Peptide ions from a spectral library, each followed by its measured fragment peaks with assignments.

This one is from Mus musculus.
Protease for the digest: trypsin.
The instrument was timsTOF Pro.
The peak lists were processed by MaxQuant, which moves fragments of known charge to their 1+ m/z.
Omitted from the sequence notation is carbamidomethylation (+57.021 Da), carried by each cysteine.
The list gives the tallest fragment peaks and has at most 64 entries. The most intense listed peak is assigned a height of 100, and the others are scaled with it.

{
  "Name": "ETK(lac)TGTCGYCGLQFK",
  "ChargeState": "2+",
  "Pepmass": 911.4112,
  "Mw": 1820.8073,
  "ions": [[2785.197, 2.5], [1821.818, 100.0, "prec"], [1803.825, 7.3], [1785.795, 3.9], [1591.735, 4.9, "y13"], [1478.326, 1.0], [1391.634, 1.4, "y12"], [1305.590, 1.3], [1290.556, 2.1, "y11"], [1230.465, 1.1, "b10"], [1227.512, 1.0], [1140.992, 1.2], [1133.474, 1.0], [1132.490, 2.5, "y9"], [1071.452, 1.1], [1053.431, 1.1, "b9-17"], [1052.450, 1.2, "b9-18"], [972.468, 1.1, "y8"], [961.371, 1.2], [916.505, 1.5], [915.437, 3.7, "y7"], [913.130, 1.6], [902.886, 1.6, "prec-17(2+)"], [898.686, 1.7], [858.890, 1.2], [843.343, 1.5], [841.951, 2.1], [841.468, 1.1], [833.752, 1.1], [827.852, 1.7], [812.843, 1.3], [806.324, 1.2], [797.872, 1.2], [778.343, 1.7], [759.139, 2.2], [752.375, 3.7, "y6"], [724.347, 1.8], [717.777, 1.7], [712.361, 2.4], [691.857, 1.2], [690.117, 1.2], [687.259, 1.6], [672.317, 2.7, "b6-18"], [657.376, 1.1], [652.291, 1.0], [646.296, 1.1], [642.386, 1.1], [640.257, 1.2], [615.111, 1.1], [592.344, 2.3, "y5"], [571.299, 1.3], [535.325, 2.5, "y4"], [532.258, 2.1, "b4"], [521.243, 1.1], [505.232, 1.2], [491.189, 1.6], [468.081, 1.1], [431.216, 3.6, "b3"], [422.238, 6.1, "y3"], [413.202, 5.8, "b3-18"], [404.222, 1.2], [395.188, 1.4], [387.189, 2.9], [294.178, 2.9, "y2"]]
}
Certainty: good, 90%